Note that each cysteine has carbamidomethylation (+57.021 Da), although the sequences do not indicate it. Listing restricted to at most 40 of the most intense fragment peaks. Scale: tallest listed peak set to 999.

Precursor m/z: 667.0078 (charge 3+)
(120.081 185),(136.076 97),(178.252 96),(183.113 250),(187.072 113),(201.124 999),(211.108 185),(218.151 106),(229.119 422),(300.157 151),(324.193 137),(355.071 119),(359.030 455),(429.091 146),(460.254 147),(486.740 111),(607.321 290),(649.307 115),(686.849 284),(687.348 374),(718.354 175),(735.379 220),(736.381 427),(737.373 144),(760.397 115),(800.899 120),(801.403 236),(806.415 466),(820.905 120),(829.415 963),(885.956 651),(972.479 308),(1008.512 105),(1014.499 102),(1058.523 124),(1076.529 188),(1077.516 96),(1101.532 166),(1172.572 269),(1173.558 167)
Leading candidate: no peptide assigned

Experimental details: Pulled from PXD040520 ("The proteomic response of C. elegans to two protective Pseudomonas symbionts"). Source species: Caenorhabditis elegans. Conditions of this sample: material: whole body; genotype: wild type; treatment: Escherichia coli OP50 (control); time: 12 h post L4 (young adult); medium: peptone-free medium plates. Proteolytic enzyme: trypsin. Fragmentation by HCD; spectra measured on Orbitrap Fusion Lumos.